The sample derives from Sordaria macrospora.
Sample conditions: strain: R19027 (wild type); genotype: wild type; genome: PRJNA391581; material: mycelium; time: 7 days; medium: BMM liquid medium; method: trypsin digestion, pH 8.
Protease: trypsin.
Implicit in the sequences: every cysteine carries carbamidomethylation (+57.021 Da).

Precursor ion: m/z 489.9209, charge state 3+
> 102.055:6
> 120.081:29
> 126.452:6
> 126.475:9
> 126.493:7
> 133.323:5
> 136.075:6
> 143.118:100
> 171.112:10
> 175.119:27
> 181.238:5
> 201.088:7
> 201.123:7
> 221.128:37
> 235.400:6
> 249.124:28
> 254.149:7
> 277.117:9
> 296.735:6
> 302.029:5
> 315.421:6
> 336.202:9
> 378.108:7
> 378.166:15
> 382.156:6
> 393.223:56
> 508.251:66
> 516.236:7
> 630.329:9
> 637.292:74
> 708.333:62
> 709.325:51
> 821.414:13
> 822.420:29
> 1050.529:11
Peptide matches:
* GITFEVIAEDAFR, 99%
Precursor mass error: +0.2 ppm | Explained intensity: 73% | Bonds covered: 7 of 12 | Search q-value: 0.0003 | Protein: Glutamate synthase [NADH] (SMACR_02431, A0A8S8ZNE8) | Residues: 826-838 | Order not shown by the fragments: G1-I2, T3-V6, A11-F12
What each peak is:
> 102.055:6 [imm. E]
> 120.081:29 [imm. F]
> 126.452:6 [?]
> 126.475:9 [?]
> 126.493:7 [?]
> 133.323:5 [?]
> 136.075:6 [?]
> 143.118:100 [a2]
> 171.112:10 [b2]
> 175.119:27 [y1]
> 181.238:5 [?]
> 201.088:7 [int AE]
> 201.123:7 [?]
> 221.128:37 [int TF-28]
> 235.400:6 [?]
> 249.124:28 [int TF]
> 254.149:7 [b3-18]
> 277.117:9 [int FE]
> 296.735:6 [?]
> 302.029:5 [?]
> 315.421:6 [?]
> 336.202:9 [?]
> 378.108:7 [?]
> 378.166:15 [int TFE]
> 382.156:6 [?]
> 393.223:56 [y3]
> 508.251:66 [y4]
> 516.236:7 [?]
> 630.329:9 [?]
> 637.292:74 [y5]
> 708.333:62 [y6]
> 709.325:51 [?]
> 821.414:13 [y7]
> 822.420:29 [?]
> 1050.529:11 [?]